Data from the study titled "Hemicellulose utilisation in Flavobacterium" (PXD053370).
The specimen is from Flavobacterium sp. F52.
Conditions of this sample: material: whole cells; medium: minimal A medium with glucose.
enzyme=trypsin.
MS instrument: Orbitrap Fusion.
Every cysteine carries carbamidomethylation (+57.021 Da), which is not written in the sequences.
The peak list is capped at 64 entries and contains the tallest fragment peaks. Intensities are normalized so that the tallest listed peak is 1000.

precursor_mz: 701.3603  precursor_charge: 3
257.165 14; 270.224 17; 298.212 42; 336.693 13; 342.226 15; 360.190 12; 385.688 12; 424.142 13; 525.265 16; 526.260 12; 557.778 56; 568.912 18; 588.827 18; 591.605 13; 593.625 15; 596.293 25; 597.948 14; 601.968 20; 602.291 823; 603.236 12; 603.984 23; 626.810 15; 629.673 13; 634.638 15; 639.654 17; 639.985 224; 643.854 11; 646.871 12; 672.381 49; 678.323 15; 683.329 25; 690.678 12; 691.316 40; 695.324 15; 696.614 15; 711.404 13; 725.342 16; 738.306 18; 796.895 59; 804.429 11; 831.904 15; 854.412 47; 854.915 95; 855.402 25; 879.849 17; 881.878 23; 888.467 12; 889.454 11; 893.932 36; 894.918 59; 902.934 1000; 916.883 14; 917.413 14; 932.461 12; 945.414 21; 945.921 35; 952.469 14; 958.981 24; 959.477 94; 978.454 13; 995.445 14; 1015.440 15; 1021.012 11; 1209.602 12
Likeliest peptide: AIIPN(+0.98)NINHPESEPMIVGR (fairly high, 85%) or something else (very low, 15%)
Modifications: deamidation on N5 | Error: -1.7 ppm | Matched intensity: 76% | Source protein: Phosphomethylpyrimidine synthase (thiC, A0AAC9CY83) | Neutral mass: 2101.059 Da | Order not fixed by the main ion series: A1-I2, N6-I7, N8-H9, P10-E11, S12-E13, P14-R19
Identified fragments:
257.165 14 = ?; 270.224 17 = ?; 298.212 42 = b3; 336.693 13 = y6(2+); 342.226 15 = ?; 360.190 12 = ?; 385.688 12 = ?; 424.142 13 = ?; 525.265 16 = ?; 526.260 12 = ?; 557.778 56 = y10(2+); 568.912 18 = ?; 588.827 18 = ?; 591.605 13 = ?; 593.625 15 = ?; 596.293 25 = ?; 597.948 14 = ?; 601.968 20 = ?; 602.291 823 = y16(3+); 603.236 12 = ?; 603.984 23 = ?; 626.810 15 = ?; 629.673 13 = ?; 634.638 15 = ?; 639.654 17 = ?; 639.985 224 = y17(3+); 643.854 11 = ?; 646.871 12 = ?; 672.381 49 = y6; 678.323 15 = ?; 683.329 25 = y12(2+); 690.678 12 = ?; 691.316 40 = internal PN(+0.98)NINH; 695.324 15 = ?; 696.614 15 = ?; 711.404 13 = ?; 725.342 16 = ?; 738.306 18 = ?; 796.895 59 = y14(2+); 804.429 11 = ?; 831.904 15 = ?; 854.412 47 = y15(2+); 854.915 95 = y15(2+) 13C; 855.402 25 = ?; 879.849 17 = ?; 881.878 23 = ?; 888.467 12 = y8; 889.454 11 = ?; 893.932 36 = y16-H2O(2+); 894.918 59 = ?; 902.934 1000 = y16(2+); 916.883 14 = ?; 917.413 14 = ?; 932.461 12 = ?; 945.414 21 = ?; 945.921 35 = ?; 952.469 14 = ?; 958.981 24 = ?; 959.477 94 = y17(2+); 978.454 13 = ?; 995.445 14 = ?; 1015.440 15 = ?; 1021.012 11 = ?; 1209.602 12 = ?